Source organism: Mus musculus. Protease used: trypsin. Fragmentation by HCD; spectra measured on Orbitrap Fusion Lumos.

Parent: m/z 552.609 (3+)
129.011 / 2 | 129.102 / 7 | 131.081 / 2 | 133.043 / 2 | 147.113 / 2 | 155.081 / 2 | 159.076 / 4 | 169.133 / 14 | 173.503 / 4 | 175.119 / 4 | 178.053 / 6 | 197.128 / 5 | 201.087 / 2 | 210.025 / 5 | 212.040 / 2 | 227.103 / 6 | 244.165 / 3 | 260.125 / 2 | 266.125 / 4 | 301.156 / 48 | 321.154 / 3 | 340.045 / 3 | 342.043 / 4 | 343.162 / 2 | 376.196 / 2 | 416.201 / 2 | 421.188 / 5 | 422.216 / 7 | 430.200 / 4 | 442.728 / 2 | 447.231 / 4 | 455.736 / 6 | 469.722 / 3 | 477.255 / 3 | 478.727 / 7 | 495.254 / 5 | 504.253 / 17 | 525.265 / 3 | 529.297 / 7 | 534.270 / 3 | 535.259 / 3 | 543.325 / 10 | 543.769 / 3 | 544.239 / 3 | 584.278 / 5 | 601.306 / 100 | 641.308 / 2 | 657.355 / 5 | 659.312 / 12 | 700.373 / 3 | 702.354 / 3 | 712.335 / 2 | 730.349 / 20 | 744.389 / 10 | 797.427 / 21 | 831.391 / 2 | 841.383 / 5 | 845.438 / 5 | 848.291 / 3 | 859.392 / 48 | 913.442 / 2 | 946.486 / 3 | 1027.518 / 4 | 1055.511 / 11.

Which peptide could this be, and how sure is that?
KGGGGTGSGAEPVPGASNR
Estimated confidence: 99%
Next best: none in contention

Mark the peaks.
175.119 → y1
376.196 → y3
447.231 → y4
504.253 → y5
601.306 → y6
301.156 → y6++
700.373 → y7
797.427 → y8
659.312 → b9
730.349 → b10
859.392 → b11
430.200 → b11++
478.727 → b12++
1055.511 → b13
584.278 → b8-H2O
321.154 → b9-H2O++
712.335 → b10-H2O
841.383 → b11-H2O
469.722 → b12-H2O++
702.354 → a10
831.391 → a11
1027.518 → a13
155.081 → int. PG
169.133 → int. PV-CO
197.128 → int. PV
201.087 → int. AE
227.103 → int. EP
Probably co-isolated: SATTSGAPGVEK (2+), giving y1 147.113, b2 159.076, b3 260.125, y5 529.297, y7 657.355, y8 744.389, y9 845.438, y10 946.486